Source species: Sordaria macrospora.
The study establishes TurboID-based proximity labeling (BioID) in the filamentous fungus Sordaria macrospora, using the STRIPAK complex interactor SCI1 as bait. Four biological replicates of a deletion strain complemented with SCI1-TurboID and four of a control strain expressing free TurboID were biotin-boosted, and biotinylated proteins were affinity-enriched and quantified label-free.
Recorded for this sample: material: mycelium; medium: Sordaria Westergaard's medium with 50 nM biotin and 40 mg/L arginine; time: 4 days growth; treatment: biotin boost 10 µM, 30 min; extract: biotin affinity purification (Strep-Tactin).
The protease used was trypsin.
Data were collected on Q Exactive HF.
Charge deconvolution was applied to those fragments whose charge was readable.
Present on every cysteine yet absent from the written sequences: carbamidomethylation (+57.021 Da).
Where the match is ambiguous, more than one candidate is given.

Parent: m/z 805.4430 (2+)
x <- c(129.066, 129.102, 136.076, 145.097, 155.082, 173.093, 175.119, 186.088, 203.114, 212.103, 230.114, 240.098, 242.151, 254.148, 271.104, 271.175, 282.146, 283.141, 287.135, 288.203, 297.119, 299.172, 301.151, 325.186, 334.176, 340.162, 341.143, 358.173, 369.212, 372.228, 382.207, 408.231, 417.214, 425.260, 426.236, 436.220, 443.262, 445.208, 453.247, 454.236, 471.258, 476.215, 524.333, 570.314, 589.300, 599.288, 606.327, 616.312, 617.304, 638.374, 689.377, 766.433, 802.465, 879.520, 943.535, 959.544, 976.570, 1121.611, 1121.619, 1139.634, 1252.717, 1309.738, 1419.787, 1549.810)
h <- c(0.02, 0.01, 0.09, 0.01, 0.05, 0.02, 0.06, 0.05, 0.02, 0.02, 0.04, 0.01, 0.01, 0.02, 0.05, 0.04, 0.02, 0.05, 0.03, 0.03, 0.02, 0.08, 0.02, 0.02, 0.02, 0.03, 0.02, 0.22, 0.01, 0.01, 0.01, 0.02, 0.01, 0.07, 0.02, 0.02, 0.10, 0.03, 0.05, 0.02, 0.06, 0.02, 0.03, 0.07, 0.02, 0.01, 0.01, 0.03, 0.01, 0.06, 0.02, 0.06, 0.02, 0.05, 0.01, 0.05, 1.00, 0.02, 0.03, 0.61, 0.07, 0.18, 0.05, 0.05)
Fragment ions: 175.12 [y1+], 288.20 [y2+], 425.26 [y3+], 524.33 [y4+], 638.37 [y5+], 766.43 [y6+], 879.52 [y7+], 976.57 [y8+], 1139.63 [y9+], 1252.72 [y10+], 1309.74 [y11+], 173.09 [b2+], 301.15 [b3+], 358.17 [b4+], 471.26 [b5+], 271.18 [y2-NH3+], 959.54 [y8-NH3+], 155.08 [b2-H2O+], 283.14 [b3-H2O+], 340.16 [b4-H2O+], 341.14 [b4-NH3+], 453.25 [b5-H2O+], 616.31 [b6-H2O+], 145.10 [a2+], 443.26 [a5+], 186.09 [int. QG], 212.10 [int. TQ-H2O], 230.11 [int. TQ], 242.15 [int. LQ], 287.14 [int. TQG], 299.17 [int. QGI], 334.18 [int. GIY], 689.38 [int. PLQNVH], 136.08 [immonium Y]
Best match: ATQGIYPLQNVHIR
Reliability: 0.99
Close rivals: none in contention
Chemical formula: C72H116N22O20
Monoisotopic mass: 1608.8736 Da
Precursor mass error: -1.4 ppm
Source protein: Small ribosomal subunit protein eS1 (RPS1, A0A8S8ZXF1)
Species: Sordaria macrospora
Neutral mass: 1608.871 Da
Order not fixed by the main ion series: A1-T2